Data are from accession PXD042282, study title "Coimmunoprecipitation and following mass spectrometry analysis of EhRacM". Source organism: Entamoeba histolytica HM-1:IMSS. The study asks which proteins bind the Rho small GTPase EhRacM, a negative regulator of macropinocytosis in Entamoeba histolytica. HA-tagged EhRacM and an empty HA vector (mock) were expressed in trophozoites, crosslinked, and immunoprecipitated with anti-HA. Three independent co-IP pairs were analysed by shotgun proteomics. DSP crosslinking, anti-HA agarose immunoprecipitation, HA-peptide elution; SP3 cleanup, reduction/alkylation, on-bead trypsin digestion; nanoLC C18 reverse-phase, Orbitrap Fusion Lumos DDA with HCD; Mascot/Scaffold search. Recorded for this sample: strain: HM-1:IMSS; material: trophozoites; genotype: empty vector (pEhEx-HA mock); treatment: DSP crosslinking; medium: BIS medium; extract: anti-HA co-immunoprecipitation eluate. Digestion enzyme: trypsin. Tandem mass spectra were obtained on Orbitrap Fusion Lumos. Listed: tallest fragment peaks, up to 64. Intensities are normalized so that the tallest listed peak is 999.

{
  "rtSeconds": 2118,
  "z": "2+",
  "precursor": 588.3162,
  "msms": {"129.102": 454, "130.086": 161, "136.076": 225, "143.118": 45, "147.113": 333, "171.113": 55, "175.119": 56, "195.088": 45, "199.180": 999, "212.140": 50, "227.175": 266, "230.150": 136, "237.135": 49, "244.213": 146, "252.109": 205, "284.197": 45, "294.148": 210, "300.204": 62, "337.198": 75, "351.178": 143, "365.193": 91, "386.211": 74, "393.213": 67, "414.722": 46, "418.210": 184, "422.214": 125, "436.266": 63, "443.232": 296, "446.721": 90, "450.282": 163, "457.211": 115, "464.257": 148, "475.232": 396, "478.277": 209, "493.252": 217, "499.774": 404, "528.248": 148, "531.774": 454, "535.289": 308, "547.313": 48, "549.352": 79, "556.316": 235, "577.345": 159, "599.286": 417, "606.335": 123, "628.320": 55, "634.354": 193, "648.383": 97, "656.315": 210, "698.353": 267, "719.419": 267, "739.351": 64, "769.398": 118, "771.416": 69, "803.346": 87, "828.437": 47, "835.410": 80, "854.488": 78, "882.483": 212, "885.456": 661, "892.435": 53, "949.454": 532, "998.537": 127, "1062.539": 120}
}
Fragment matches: y1 +K (147.11) | y2 +M[Oxidation] (294.15) | y3 +Y (457.21) | y4 +A (528.25) | y5 +A (599.29) | y6 +V (698.35) | y7 +H (835.41) | y7^2 (418.21) | y8 +G (892.44) | y8^2 (446.72) | y9 +G (949.45) | y9^2 (475.23) | y10 +L (1062.54) | y10^2 (531.77) | b2 +IL (227.18) | b3 +G (284.20) | b5 +GH (478.28) | b6 +V (577.35) | b7 +A (648.38) | b8 +A (719.42) | b9 +Y (882.48) | y1-18 (129.10) | y1-17 (130.09) | y2-64 (230.15) | y3-64 (393.21) | y5-64 (535.29) | y6-64 (634.35) | y7-64 (771.42) | y7-64^2 (386.21) | y8-64 (828.44) | y8-64^2 (414.72) | y9-64 (885.46) | y9-64^2 (443.23) | y10-64 (998.54) | y10-64^2 (499.77) | a2 (199.18) | a5 (450.28) | a6 (549.35) | a9 (854.49) | prec-64^2 (556.32) | internal LG-28 (143.12) | internal LG (171.11) | internal GH (195.09) | internal HV (237.14) | internal GGH (252.11) | internal GGHV (351.18) | internal LGGH (365.19) | immonium Y (136.08)
Plausible peptides:
- ILGGHVAAYM[Oxidation]K 99%
Mods: oxidation on M10; Formula: C53H86N14O14S; Theoretical neutral mass: 1174.6169 Da; Explained intensity: 86%; Bond coverage: 10 of 10; From protein: 60S ribosomal protein L5, putative (EHI_006860, C4LU56); Location: 195-205